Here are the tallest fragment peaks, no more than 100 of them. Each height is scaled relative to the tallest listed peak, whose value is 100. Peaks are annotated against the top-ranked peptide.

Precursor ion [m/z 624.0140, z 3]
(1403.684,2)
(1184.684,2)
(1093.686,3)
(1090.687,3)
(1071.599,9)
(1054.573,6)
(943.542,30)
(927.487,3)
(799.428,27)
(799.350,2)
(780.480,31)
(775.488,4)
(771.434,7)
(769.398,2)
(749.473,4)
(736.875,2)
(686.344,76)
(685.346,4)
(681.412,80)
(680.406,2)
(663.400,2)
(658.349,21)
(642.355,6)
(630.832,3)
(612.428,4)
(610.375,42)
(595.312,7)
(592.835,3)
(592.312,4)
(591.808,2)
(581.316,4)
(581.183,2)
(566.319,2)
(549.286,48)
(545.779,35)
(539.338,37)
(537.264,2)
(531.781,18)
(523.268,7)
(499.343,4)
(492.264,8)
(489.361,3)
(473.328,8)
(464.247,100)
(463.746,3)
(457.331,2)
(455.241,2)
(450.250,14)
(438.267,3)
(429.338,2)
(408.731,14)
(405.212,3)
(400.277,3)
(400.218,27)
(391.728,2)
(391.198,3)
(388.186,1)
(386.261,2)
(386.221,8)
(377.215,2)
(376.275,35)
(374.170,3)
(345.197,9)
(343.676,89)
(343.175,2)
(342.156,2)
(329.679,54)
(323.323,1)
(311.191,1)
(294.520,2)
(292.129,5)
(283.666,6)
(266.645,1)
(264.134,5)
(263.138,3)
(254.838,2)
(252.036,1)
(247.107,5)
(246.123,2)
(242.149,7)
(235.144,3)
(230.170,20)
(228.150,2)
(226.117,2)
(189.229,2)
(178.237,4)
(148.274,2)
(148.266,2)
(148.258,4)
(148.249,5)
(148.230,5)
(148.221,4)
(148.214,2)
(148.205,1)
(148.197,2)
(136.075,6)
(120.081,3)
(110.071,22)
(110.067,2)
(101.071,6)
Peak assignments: 464.25 is b6++, 343.68 is b4++, 681.41 is y4, 686.34 is b4, 549.29 is b3, 610.38 is y3, 539.34 is y2, 545.78 is b7++, 376.28 is y1, 780.48 is y5, 943.54 is y6, 400.22 is b5++, 799.43 is b5, 110.07 is immonium H, 658.35 is a4, 230.17 is tag ion, 1071.60 is y7, 345.20 is b1, 492.26 is b2, 242.15 is IQ internal, 771.43 is a5, 595.31 is b8++, 1054.57 is y7-NH3, 136.08 is immonium Y, 101.07 is immonium Q, 264.13 is QY-CO internal, 292.13 is QY internal, 630.83 is b9++, 235.14 is YV-CO internal, 120.08 is immonium F, 391.20 is QYV internal, 405.21 is IQY internal, 927.49 is b6, 263.14 is YV internal, 537.26 is b7-NH3++, 455.24 is b6-H2O++, 1184.68 is y8, 663.40 is y4-H2O, 342.16 is FGH internal
What it could be:
1. (+229.16)-DFGHIQYVAAYK(+229.16) (secure, 99%)
Elemental formula: C83[13C]8H134N18[15N]2O22 | Monoisotopic mass: 1869.0191 Da | Intensity explained: 76% | Bonds covered: 11 of 11 | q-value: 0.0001 | Protein: Milk fat globule EGF and factor V/VIII domain containing (MFGE8, A0ABI7YUF9)

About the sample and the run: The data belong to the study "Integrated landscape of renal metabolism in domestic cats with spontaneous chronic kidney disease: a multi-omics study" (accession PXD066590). The material is from Felis catus. The sample: material: kidney medulla. The peptides come from proteins digested with trypsin. Instrument of acquisition: Orbitrap Fusion Lumos.